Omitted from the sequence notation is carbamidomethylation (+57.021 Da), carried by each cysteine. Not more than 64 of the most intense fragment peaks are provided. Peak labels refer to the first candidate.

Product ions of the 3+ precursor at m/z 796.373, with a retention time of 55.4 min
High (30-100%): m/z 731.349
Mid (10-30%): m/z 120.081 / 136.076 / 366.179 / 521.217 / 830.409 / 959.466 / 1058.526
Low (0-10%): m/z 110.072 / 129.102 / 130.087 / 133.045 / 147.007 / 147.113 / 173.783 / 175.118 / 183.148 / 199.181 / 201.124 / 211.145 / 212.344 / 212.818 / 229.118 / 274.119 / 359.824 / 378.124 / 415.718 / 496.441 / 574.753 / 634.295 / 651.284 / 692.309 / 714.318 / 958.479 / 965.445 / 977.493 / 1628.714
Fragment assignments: 175.12 y1 +R | 521.22 y4 +GCE | 634.30 y5 +I | 731.35 y6 +P | 366.18 y6++ | 830.41 y7 +V | 415.72 y7++ | 959.47 y8 +E | 1058.53 y9 +V | 274.12 b2 +LC | 965.45 b8 | 714.32 y6-NH3 | 574.75 b10-H2O++ | 183.15 internal-PI-CO | 201.12 internal-VE-CO | 211.15 internal-PI | 229.12 internal-VE | 120.08 imm(F) | 136.08 imm(Y)
Proposed sequence: LCKEDTAFNSYVEVPIGCER 0.90
Molecular formula: C102H159N27O35S2; Calculated monoisotopic mass: 2386.0933 Da; Explained intensity: 75%; Backbone bonds with an ion: 9 of 19; Neutral mass: 2386.097 Da; Residues whose order the peaks leave open: L1-C2, K3-F8, N9-Y11, G17-E19

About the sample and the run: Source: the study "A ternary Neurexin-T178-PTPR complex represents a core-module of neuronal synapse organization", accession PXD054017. Species in the dataset: Mus musculus and Rattus norvegicus. enzyme=trypsin.